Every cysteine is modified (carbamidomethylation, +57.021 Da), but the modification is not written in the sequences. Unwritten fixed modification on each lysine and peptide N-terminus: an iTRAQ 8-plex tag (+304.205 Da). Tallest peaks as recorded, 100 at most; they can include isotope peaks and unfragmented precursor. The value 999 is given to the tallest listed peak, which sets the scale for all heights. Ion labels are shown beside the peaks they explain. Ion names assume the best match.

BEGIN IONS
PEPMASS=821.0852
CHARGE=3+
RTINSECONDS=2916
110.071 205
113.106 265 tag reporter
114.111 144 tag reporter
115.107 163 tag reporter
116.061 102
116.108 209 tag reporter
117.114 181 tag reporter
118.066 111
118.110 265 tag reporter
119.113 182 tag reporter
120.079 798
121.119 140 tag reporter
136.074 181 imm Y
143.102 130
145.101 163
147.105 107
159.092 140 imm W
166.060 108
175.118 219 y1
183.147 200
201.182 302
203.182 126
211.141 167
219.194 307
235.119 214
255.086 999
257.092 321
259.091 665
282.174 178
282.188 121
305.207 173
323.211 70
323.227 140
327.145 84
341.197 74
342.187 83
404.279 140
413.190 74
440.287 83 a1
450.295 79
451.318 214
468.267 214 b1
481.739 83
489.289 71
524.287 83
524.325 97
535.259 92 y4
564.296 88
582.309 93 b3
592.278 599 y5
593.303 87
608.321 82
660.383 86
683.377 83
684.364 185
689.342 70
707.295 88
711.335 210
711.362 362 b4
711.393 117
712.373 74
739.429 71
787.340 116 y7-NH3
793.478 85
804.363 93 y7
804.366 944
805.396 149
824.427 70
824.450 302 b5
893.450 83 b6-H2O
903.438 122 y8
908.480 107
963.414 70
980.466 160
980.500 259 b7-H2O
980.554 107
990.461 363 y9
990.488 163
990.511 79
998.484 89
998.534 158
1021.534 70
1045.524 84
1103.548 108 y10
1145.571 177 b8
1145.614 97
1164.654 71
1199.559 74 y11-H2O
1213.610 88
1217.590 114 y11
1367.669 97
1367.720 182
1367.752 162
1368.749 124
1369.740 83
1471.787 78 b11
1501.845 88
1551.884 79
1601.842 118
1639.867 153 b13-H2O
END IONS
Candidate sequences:
1. YGGELSSFVNLSVPDGSSWR	very strong, 99%
PTMs: only the fixed ones
Molecular formula: C103[13C]7H165N28[15N]O35
Theoretical neutral mass: 2460.2228 Da
Error: +4.5 ppm
Explained intensity: 33%
Backbone bonds with an ion: 13 of 19

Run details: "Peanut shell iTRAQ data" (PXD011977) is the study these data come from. The material is from Arachis hypogaea. Sample conditions: run type: fraction series; material: shell; extract: high-pH reversed-phase peptide fraction; itraq channels: mixed treatment conditions. The peptides result from digestion with trypsin. Measured on TripleTOF 5600.